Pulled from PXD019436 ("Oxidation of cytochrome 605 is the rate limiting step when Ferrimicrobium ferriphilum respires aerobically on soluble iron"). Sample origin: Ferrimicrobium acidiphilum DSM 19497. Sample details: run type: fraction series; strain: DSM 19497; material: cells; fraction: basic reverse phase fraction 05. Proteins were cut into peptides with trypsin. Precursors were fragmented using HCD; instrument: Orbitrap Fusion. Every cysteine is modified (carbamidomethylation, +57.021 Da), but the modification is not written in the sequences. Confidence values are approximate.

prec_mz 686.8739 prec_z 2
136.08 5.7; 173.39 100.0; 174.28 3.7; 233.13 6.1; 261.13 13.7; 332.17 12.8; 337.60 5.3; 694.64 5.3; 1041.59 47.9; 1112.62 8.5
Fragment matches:
1041.59 → y10
1112.62 → y11
261.13 → b2
332.17 → b3
233.13 → a2
Hits: {"M[Oxidation]LAPTGIGALWAR": "60%", "something else": "40%"}